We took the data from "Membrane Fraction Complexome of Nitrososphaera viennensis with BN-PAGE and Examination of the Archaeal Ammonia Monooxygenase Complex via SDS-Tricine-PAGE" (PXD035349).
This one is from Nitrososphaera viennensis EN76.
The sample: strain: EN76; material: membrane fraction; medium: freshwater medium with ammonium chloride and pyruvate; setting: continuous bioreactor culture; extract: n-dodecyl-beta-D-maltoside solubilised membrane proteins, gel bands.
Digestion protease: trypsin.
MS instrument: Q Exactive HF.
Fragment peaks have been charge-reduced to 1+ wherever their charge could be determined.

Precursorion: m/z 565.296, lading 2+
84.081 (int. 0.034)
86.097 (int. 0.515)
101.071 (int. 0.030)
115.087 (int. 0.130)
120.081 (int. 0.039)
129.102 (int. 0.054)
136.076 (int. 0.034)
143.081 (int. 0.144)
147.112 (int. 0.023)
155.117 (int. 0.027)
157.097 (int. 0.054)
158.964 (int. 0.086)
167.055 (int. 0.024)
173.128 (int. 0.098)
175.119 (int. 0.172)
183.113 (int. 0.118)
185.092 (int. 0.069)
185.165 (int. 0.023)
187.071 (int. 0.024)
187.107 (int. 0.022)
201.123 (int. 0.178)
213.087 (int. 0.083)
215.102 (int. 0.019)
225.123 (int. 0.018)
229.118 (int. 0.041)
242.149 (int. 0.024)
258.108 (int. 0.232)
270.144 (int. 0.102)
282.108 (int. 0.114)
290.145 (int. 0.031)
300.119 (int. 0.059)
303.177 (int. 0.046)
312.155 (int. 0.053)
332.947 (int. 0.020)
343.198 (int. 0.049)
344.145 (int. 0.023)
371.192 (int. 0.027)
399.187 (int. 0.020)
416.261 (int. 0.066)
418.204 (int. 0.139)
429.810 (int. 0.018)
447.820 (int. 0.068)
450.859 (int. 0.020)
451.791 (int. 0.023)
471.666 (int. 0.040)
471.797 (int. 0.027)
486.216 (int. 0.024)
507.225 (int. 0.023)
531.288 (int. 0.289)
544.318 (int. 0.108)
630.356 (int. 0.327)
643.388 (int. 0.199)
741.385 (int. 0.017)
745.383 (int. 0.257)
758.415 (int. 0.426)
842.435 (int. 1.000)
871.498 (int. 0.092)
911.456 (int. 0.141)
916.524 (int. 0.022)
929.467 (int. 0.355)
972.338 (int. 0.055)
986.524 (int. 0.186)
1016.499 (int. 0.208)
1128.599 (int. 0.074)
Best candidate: LSSPDVLQDR
Match probability: 0.99
Alternatives: none found
Mods: none | Molecular formula: C47H80N14O18 | Calculated monoisotopic mass: 1128.5775 Da | Intensity explained: 63% | Backbone bonds with an ion: 9 of 9 | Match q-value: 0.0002 | Measured neutral mass: 1128.577 Da | Order not shown by the fragments: none
What each peak is:
175.119 → y1+
290.145 → y2+
418.204 → y3+
531.288 → y4+
630.356 → y5+
745.383 → y6+
842.435 → y7+
929.467 → y8+
1016.499 → y9+
201.123 → b2+
911.456 → y8-H2O+
183.113 → b2-H2O+
270.144 → b3-H2O+
173.128 → a2+
157.097 → internal SP-CO
185.092 → internal SP
187.107 → internal DV-CO
213.087 → internal PD
215.102 → internal DV
242.149 → internal LQ
282.108 → internal SPD-H2O
300.119 → internal SPD
312.155 → internal PDV
399.187 → internal SPDV
86.097 → immonium L/I
101.071 → immonium Q